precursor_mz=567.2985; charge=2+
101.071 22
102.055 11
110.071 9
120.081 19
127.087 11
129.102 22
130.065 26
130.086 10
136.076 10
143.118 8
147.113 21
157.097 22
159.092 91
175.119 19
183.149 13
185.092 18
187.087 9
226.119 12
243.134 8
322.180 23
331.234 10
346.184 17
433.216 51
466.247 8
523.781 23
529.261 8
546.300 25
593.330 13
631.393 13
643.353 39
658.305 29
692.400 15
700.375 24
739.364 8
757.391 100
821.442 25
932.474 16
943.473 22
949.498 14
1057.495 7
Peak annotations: y1 (147.113); y3 (331.234); y5 (593.330); y6 (692.400); y7 (821.442); y8 (949.498); y9^2+ (523.781); b2 (185.092); y1-H2O (129.102); y1-NH3 (130.086); y8-NH3 (932.474); y8-H2O^2+ (466.247); a2 (157.097); immonium Q (101.071); immonium E (102.055); immonium F (120.081)
Proposed peptide: SPQEVFDAIK (tentative) or SPQEVFDALK (tentative)
The I/L forms fit the peaks equally well.

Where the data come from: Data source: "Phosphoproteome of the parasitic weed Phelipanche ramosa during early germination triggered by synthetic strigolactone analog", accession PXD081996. Phenol protein extraction with phosphatase inhibitors, SP3 trypsin digestion, TiO2 phosphopeptide enrichment; nanoLC (PepMap Neo C18, 120 min gradient) on Orbitrap Exploris 240, data-dependent HCD, label-free. Sample conditions: organism: Phelipanche ramosa; material: seeds. Proteolytic enzyme: trypsin. Mass spectrometer: Orbitrap Exploris 240. Fragmentation method: HCD.